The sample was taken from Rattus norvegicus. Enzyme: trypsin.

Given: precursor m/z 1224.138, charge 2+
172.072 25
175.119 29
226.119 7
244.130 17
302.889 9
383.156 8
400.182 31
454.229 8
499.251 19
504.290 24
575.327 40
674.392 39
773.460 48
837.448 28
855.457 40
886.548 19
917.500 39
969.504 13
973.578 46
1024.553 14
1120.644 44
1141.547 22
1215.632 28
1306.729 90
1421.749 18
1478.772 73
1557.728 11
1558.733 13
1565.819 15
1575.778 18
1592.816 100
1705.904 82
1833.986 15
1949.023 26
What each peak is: y1 at 175.119, y4 at 504.290, y5 at 575.327, y6 at 674.392, y7 at 773.460, y8 at 886.548, y9 at 973.578, y10 at 1120.644, y11 at 1306.729, y12 at 1421.749, y13 at 1478.772, y14 at 1592.816, y15 at 1705.904, y16 at 1833.986, y16(2+) at 917.500, y17 at 1949.023, y18(2+) at 1024.553, b2 at 172.072, b4 at 400.182, b5 at 499.251, b8 at 855.457, b9 at 969.504, b11 at 1141.547, y14-NH3 at 1575.778, b4-NH3 at 383.156, b8-H2O at 837.448, precursor-NH3(2+) at 1215.632, int DK at 244.130
Best candidate: GNLDVDKLNGDWFSIVVASNKR, probability 99%
Calculated mass: 2446.2605 Da
Explained intensity: 94%
Backbone bonds with an ion: 17 of 21
Measured neutral mass: 2446.261 Da
Stretches of unproven order: G1-N2, L3-D4, S19-K21